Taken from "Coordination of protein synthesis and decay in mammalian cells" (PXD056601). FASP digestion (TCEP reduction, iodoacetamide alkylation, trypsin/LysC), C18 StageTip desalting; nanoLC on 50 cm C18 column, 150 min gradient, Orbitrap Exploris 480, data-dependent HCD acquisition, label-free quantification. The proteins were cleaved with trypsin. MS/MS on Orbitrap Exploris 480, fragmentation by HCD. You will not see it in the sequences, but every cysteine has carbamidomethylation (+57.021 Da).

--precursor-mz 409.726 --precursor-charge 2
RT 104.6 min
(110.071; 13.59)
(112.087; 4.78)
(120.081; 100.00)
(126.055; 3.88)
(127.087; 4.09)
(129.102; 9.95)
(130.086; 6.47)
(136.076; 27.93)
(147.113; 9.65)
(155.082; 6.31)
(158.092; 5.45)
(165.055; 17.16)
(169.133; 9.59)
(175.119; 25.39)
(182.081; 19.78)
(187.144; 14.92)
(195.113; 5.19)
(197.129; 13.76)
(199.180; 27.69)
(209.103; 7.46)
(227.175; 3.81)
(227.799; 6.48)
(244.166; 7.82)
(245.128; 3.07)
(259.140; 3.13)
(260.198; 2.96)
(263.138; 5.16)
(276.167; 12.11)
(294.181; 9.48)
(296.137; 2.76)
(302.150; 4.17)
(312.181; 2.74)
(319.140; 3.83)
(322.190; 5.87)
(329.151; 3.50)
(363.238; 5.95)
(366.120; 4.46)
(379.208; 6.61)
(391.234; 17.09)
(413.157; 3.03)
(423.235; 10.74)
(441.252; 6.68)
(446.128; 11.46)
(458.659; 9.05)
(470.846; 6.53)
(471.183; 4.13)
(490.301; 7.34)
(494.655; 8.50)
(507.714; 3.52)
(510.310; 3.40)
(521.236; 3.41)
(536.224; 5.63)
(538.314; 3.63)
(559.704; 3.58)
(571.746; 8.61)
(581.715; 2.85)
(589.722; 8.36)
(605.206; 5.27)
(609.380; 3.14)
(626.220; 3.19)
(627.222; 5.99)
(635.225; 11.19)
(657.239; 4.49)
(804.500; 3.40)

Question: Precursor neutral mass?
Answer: 817.437 Da; that is (m/z − 1.00728) times 2.

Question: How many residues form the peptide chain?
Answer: A total of 7 residues.

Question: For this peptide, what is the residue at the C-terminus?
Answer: Y = tyrosine.

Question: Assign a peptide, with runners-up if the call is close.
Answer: VPPPVFY (strong, 95%)

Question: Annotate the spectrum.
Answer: 120.081: imm F, 136.076: imm Y, 182.081: y1, 391.234: b4, 197.129: b2, 276.167: b3-H2O, 169.133: a2, 294.181: b3, 490.301: b5, 441.252: int(PPVF), 363.238: a4, 329.151: y2

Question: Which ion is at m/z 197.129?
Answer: Peak at m/z 197.129, assigned b2: the first 2 residues (VP), charge 1+.